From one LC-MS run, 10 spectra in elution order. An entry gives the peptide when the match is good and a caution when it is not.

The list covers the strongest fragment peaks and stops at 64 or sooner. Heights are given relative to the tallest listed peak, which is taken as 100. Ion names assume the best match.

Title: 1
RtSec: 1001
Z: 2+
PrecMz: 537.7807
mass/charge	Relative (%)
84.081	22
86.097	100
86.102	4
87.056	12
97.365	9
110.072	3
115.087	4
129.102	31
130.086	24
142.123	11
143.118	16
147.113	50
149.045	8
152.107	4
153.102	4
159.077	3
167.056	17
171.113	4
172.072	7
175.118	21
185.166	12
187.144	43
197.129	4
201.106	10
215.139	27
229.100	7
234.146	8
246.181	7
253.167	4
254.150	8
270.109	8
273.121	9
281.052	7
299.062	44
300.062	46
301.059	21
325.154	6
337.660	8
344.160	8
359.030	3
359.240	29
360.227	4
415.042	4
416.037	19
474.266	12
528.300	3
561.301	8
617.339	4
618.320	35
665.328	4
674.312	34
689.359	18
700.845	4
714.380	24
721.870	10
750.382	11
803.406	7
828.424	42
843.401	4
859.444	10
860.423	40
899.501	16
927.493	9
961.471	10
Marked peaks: 175.118 = y1 +R, 359.240 = y3 +AL, 474.266 = y4 +N(deam), 561.301 = y5 +S, 618.320 = y6 +G, 689.359 = y7 +A, 803.406 = y8 +N, 860.423 = y9 +G, 961.471 = y10 +T, 215.139 = b2 +LT, 843.401 = y9-17, 197.129 = b2-18, 254.150 = b3-18, 187.144 = a2, 273.121 = internal TGN, 344.160 = internal TGNA, 86.097 = imm L/I, 87.056 = imm N
Peptide: LTGNAGSN(deam)ALR (confidence 0.98)
Precursor error: +0.3 ppm | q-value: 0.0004

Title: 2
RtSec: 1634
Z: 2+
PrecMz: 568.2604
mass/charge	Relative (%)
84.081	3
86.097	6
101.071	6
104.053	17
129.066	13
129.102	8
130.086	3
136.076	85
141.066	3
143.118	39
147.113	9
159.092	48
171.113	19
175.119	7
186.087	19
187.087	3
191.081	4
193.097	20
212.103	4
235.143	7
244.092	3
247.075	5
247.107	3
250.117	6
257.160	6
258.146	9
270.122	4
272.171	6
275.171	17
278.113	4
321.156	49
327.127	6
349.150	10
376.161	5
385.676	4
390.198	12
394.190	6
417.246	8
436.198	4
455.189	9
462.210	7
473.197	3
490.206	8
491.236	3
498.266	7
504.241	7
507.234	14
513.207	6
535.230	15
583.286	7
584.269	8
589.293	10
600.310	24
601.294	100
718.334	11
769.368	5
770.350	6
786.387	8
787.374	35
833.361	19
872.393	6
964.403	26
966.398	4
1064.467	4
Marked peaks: 147.113 = y1 +K, 275.171 = y2 +Q, 390.198 = y3 +N(deam), 504.241 = y4 +N, 601.294 = y5 +P, 787.374 = y6 +W, 394.190 = y6^2, 129.066 = b2 +AG, 186.087 = b3 +G, 349.150 = b4 +Y, 535.230 = b5 +W, 129.102 = y1-18, 130.086 = y1-17, 257.160 = y2-18, 258.146 = y2-17, 584.269 = y5-17, 770.350 = y6-17, 385.676 = y6-17^2, 101.071 = a2, 321.156 = a4, 507.234 = a5, 212.103 = internal PN, 244.092 = internal N(deam)Q, 278.113 = internal GGY, 327.127 = internal PNN(deam), 455.189 = internal PNN(deam)Q, 513.207 = internal WPNN(deam), 84.081 = imm K-17, 136.076 = imm Y, 159.092 = imm W
Peptide: AGGYWPNN(deam)QK (confidence 0.98)
Precursor error: -2.8 ppm | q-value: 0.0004

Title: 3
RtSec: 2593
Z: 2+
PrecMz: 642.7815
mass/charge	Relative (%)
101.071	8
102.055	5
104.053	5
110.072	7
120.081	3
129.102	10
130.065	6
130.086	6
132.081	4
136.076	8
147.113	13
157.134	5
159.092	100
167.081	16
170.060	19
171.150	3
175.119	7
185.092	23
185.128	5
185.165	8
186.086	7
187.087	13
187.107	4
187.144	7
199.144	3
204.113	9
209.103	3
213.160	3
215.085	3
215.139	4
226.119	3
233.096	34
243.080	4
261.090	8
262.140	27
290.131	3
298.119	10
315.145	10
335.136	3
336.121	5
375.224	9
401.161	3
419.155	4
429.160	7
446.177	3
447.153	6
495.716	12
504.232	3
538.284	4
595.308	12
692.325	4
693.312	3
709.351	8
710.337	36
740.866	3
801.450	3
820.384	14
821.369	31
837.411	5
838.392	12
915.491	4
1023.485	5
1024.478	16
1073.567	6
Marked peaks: 147.113 = y1 +K, 262.140 = y2 +D, 375.224 = y3 +I, 538.284 = y4 +Y, 595.308 = y5 +G, 710.337 = y6 +N(deam), 838.392 = y7 +Q, 1024.478 = y8 +W, 261.090 = b2 +EM, 129.102 = y1-18, 130.086 = y1-17, 692.325 = y6-18, 693.312 = y6-17, 820.384 = y7-18, 821.369 = y7-17, 504.232 = y8-17^2, 243.080 = b2-18, 429.160 = b3-18, 102.055 = a1, 233.096 = a2, 315.145 = internal WQ, 336.121 = internal N(deam)GY, 101.071 = imm Q, 104.053 = imm M, 136.076 = imm Y, 159.092 = imm W
Peptide: EMWQN(deam)GYIDK (confidence 0.99)
Precursor error: -0.6 ppm | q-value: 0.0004

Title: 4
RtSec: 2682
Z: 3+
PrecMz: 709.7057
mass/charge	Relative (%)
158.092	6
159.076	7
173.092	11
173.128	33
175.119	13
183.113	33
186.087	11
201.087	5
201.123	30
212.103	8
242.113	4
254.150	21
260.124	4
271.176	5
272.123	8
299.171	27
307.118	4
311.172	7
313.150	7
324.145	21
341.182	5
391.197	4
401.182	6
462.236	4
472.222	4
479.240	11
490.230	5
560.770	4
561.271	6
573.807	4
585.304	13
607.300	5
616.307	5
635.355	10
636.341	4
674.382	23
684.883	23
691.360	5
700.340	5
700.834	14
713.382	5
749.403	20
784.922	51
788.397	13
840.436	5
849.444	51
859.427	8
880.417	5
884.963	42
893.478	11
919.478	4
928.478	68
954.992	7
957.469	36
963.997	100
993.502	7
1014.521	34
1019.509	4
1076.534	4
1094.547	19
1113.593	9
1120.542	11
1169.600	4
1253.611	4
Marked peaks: 175.119 = y1 +R, 674.382 = y6, 1113.593 = y10, 635.355 = y11^2 +R, 684.883 = y12^2 +V, 749.403 = y13^2 +E, 784.922 = y14^2 +A, 849.444 = y15^2 +E, 884.963 = y16^2 +A, 928.478 = y17^2 +S, 963.997 = y18^2 +A, 201.123 = b2 +VT, 1014.521 = b10, 158.092 = y1-17, 840.436 = y15-18^2, 919.478 = y17-18^2, 954.992 = y18-18^2, 183.113 = b2-18, 254.150 = b3-18, 341.182 = b4-18, 1094.547 = b11-17, 173.128 = a2, 159.076 = internal AS, 173.092 = internal TA, 201.087 = internal AE, 242.113 = internal TAS-18, 260.124 = internal TAS, 272.123 = internal AEA
Peptide: VTASAEAEVRPQVN(deam)GIVTER (confidence 0.99)
Precursor error: -0.7 ppm

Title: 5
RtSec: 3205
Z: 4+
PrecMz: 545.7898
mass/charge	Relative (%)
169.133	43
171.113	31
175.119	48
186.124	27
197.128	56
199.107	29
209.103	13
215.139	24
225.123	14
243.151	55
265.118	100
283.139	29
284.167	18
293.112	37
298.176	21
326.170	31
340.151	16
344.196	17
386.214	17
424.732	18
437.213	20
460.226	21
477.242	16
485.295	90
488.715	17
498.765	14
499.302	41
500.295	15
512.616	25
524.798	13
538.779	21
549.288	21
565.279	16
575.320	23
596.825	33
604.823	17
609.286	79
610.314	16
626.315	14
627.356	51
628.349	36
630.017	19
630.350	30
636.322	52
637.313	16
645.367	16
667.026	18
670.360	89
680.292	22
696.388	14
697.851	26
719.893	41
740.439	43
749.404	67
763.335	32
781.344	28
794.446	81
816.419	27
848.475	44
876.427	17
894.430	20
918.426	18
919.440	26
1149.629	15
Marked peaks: 284.167 = y2 +HK, 549.288 = y4 +HQ, 636.322 = y5 +S, 749.404 = y6 +L, 848.475 = y7 +V, 524.798 = y9^2 +SL, 1149.629 = y10 +T, 575.320 = y10^2, 696.388 = y12^2 +EI, 794.446 = y14^2 +PV, 630.017 = y17^3 +N(deam)GK, 293.112 = b2 +YE, 918.426 = b8, 816.419 = b15^2, 265.118 = a2, 326.170 = internal PVE, 630.350 = y17^3 13C
Peptide: YEN(deam)GKPVEITSLVLSHQHK (confidence 0.95)
Precursor error: +1.3 ppm | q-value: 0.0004

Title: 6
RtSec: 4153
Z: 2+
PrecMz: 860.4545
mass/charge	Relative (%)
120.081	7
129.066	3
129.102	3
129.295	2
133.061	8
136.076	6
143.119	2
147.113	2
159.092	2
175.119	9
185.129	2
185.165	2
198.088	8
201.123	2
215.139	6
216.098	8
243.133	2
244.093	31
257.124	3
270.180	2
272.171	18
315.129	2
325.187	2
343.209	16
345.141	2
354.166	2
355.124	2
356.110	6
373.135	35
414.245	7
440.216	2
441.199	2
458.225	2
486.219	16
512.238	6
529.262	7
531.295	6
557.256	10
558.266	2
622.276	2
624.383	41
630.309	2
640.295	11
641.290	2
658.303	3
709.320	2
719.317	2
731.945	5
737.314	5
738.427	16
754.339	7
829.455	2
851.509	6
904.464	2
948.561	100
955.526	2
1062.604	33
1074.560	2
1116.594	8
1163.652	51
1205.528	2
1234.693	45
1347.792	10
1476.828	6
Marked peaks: 175.119 = y1 +R, 272.171 = y2 +P, 343.209 = y3 +A, 414.245 = y4 +A, 624.383 = y6 +PL, 738.427 = y7 +N, 851.509 = y8 +L, 948.561 = y9 +P, 1062.604 = y10 +N, 1163.652 = y11 +T, 1234.693 = y12 +A, 1476.828 = y14 +EL, 244.093 = b2 +N(deam)Q, 373.135 = b3 +E, 486.219 = b4 +L, 557.256 = b5 +A, 658.303 = b6 +T, 355.124 = b3-18, 356.110 = b3-17, 640.295 = b6-18, 754.339 = b7-18, 216.098 = a2, 345.141 = a3, 458.225 = a4, 529.262 = a5, 630.309 = a6, 185.129 = internal LA, 215.139 = internal EL-28, 243.133 = internal EL, 325.187 = internal NPL
Peptide: N(deam)QELATNPLNPLAAPR (confidence 0.98)
Precursor error: -0.4 ppm | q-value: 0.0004

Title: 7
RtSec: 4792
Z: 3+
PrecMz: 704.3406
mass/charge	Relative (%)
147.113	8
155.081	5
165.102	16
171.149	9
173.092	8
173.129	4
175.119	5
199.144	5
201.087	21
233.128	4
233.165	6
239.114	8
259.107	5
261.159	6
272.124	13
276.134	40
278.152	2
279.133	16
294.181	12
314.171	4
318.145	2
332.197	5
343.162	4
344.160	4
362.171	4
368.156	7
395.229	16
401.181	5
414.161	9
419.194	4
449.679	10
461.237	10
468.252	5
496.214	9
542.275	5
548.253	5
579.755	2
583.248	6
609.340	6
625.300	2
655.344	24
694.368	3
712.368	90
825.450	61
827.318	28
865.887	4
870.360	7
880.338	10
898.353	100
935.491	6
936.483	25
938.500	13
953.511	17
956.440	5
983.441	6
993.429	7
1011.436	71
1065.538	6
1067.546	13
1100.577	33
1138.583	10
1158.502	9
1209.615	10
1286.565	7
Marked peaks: 147.113 = y1 +K, 294.181 = y2 +F, 395.229 = y3 +T, 655.344 = y5 +PY, 712.368 = y6 +G, 825.450 = y7 +L, 953.511 = y8 +Q, 1100.577 = y9 +F, 239.114 = b2 +TH, 368.156 = b3 +E, 496.214 = b4 +Q, 583.248 = b5 +S, 827.318 = b7 +ED, 414.161 = b7^2, 898.353 = b8 +A, 449.679 = b8^2, 1011.436 = b9 +I, 1158.502 = b10 +F, 579.755 = b10^2, 1286.565 = b11 +Q, 935.491 = y8-18, 936.483 = y8-17, 468.252 = y8-18^2, 542.275 = y9-17^2, 880.338 = b8-18, 993.429 = b9-18, 870.360 = a8, 983.441 = a9, 155.081 = internal GP, 233.165 = internal IF-28, 261.159 = internal IF, 276.134 = internal FQ, 318.145 = internal GPY, 332.197 = internal AIF, 344.160 = internal PYT-18, 362.171 = internal PYT, 419.194 = internal GPYT
Peptide: THEQSEDAIFQLGPYTFK (confidence 0.99)
Precursor error: -0.4 ppm | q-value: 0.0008

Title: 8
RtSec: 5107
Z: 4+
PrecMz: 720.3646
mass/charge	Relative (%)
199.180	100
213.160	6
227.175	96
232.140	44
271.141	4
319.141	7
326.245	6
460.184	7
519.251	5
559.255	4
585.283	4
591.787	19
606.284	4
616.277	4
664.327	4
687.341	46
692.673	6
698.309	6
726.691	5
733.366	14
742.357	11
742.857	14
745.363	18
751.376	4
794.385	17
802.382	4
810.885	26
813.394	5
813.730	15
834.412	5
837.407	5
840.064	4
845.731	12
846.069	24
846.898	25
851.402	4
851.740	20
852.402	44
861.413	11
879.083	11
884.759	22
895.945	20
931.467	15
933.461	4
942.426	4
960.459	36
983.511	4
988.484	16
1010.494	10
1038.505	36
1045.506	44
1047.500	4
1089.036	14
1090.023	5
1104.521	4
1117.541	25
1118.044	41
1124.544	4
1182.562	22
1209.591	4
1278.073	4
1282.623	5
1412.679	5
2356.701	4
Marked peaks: 232.140 = y2 +GR, 519.251 = y5 +TAD, 687.341 = y7 +PA, 834.412 = y8 +F, 931.467 = y9 +P, 988.484 = y10 +G, 1045.506 = y11 +G, 1182.562 = y12 +H, 591.787 = y12^2, 1412.679 = y14 +MV, 742.357 = y15^2 +A, 810.885 = y16^2 +H, 895.945 = y18^2 +VA, 960.459 = y19^2 +E, 1038.505 = y21^2 +GV, 692.673 = y21^3, 1089.036 = y22^2 +T, 1117.541 = y23^2 +G, 745.363 = y23^3, 794.385 = y24^3 +F, 813.394 = y25^3 +G, 851.740 = y26^3 +N(deam), 884.759 = y27^3 +V, 227.175 = b2 +IL, 326.245 = b3 +V, 802.382 = y16-17^2, 837.407 = y17-18^2, 199.180 = a2, 213.160 = internal LV, 742.857 = y15^2 13C, 1118.044 = y23^2 13C
Peptide: ILVN(deam)GFGTGVEVAHAMVHGGPFPATADGR (confidence 0.80); alternatively ILVNGFGTGVEVAHAMVHGGPFPATADGR as its M+1 isotope (confidence 0.10)
The extra dalton could be deamidation or an isotope peak.

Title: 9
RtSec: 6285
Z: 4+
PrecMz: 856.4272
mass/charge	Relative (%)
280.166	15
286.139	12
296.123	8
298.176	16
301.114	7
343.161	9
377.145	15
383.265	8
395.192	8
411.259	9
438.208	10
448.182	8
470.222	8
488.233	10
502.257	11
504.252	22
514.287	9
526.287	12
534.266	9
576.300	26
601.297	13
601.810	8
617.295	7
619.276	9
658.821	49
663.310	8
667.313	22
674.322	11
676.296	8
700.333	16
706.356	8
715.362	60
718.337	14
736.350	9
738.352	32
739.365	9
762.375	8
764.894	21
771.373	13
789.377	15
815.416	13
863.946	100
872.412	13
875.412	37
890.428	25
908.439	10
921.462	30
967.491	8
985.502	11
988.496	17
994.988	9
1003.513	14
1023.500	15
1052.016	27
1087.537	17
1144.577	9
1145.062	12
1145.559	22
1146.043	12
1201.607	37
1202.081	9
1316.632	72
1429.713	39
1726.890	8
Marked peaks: 504.252 = y5, 667.313 = y6 +Y, 738.352 = y7 +A, 875.412 = y8 +H, 438.208 = y8^2, 988.496 = y9 +I, 1144.577 = y11 +GV, 1201.607 = y12 +G, 601.297 = y12^2, 1316.632 = y13 +N(deam), 658.821 = y13^2, 1429.713 = y14 +I, 715.362 = y14^2, 764.894 = y15^2 +V, 815.416 = y16^2 +T, 1726.890 = y17 +P, 863.946 = y17^2, 576.300 = y17^3, 921.462 = y18^2 +D, 994.988 = y19^2 +F, 1023.500 = y20^2 +G, 1052.016 = y21^2 +G, 1087.537 = y22^2 +A, 1145.062 = y23^2 +D, 736.350 = b7, 908.439 = b9 +AT, 706.356 = y14-18^2, 286.139 = b3-18, 488.233 = b5-18, 619.276 = b6-18, 718.337 = b7-18, 789.377 = b8-18, 890.428 = b9-18, 1003.513 = b10-18, 280.166 = internal PTV-18, 298.176 = internal PTV, 301.114 = internal DAGG, 343.161 = internal IN(deam)GG, 377.145 = internal GGFD, 411.259 = internal PTVI, 526.287 = internal PTVIN(deam), 1145.559 = y23^2 13C
Peptide: TTTTTMVATLLDAGGFDPTVIN(deam)GGVIHAYGSNAR (confidence 0.99)
Precursor error: -0.8 ppm | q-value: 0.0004

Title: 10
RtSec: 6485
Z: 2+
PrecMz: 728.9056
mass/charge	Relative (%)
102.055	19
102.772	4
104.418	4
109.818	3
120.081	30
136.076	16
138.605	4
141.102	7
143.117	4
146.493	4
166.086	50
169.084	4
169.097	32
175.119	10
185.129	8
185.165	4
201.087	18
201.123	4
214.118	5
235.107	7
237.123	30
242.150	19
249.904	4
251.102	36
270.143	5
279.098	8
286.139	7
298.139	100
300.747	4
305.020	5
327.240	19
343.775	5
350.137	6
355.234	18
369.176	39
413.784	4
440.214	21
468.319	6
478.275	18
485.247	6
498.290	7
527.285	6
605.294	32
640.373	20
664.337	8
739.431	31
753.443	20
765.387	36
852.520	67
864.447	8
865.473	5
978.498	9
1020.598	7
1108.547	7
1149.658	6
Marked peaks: 166.086 = y1 +F, 237.123 = y2 +A, 605.294 = y6, 185.129 = b2 +IA, 242.150 = b3 +G, 355.234 = b4 +L, 468.319 = b5 +I, 640.373 = b7 +GD, 852.520 = b9 +LV, 1149.658 = b12 +PAE, 327.240 = a4, 286.139 = internal IGD, 298.139 = internal PAE, 369.176 = internal PAEA, 440.214 = internal PAEAA, 102.055 = imm E, 120.081 = imm F
Peptide: IAGLIGDLVPAEAAF (confidence 0.99)
Precursor error: -0.5 ppm | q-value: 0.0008

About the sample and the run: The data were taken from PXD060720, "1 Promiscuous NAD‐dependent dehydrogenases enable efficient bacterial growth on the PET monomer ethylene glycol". This one is from Paracoccus denitrificans SD1. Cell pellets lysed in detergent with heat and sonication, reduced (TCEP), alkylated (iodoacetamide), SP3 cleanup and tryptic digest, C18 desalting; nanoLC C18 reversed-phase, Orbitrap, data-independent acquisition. The sample: material: cells. Enzymatic digestion was performed using trypsin. Instrument: Orbitrap Exploris 480; fragmentation: HCD.